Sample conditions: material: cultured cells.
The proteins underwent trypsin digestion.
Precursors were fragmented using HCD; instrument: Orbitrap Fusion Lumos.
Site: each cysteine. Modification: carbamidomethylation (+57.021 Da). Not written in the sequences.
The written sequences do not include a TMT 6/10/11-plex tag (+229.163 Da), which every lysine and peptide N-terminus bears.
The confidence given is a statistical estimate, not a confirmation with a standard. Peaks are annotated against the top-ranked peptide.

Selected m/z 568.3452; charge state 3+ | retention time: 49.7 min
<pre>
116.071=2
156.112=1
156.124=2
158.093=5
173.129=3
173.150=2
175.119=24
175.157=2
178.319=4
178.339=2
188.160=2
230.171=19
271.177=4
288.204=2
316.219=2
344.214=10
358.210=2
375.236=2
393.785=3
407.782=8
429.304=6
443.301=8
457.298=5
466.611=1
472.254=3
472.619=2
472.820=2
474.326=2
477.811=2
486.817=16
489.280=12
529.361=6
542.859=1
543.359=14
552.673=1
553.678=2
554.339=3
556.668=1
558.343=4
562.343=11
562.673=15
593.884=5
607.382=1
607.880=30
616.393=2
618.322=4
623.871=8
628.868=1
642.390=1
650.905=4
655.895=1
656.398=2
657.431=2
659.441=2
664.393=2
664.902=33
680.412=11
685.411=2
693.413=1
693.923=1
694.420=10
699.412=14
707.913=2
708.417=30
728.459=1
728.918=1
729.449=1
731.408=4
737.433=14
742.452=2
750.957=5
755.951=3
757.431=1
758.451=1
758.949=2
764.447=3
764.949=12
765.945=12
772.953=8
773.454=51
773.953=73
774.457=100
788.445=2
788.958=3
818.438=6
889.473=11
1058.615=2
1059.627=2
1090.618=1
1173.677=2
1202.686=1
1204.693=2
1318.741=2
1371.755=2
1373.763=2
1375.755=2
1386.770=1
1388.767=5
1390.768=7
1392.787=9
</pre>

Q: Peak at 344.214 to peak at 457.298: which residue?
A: A difference of 113.084 is observed; it matches leucine or isoleucine (L/I), residue mass 113.084.

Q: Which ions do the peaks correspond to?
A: 158.09 [y_1-NH3], 175.12 [y_1], 230.17 [intact tag], 271.18 [y_2-NH3], 288.20 [y_2], 316.22 [a_1], 344.21 [b_1], 358.21 [y_3-NH3], 375.24 [y_3], 407.78 [b_3++], 429.30 [a_2], 443.30 [b_4++], 457.30 [b_2], 472.25 [y_4-NH3], 477.81 [b_5-H2O++], 486.82 [b_5++], 489.28 [y_4], 543.36 [b_6++], 562.34 [precursor-H2O+++], 562.67 [precursor-NH3+++], 607.88 [b_7++], 618.32 [y_5], 623.87 [y_9++], 655.90 [b_8-H2O++], 656.40 [b_8-H2O++ iso1], 664.90 [b_8++], 680.41 [y_10++], 699.41 [b_9-H2O++], 708.42 [b_9++], 731.41 [y_6], 755.95 [b_10-H2O++], 818.44 [y_7], 889.47 [y_8]

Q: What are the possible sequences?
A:
1. NLKASLENSLR (very high)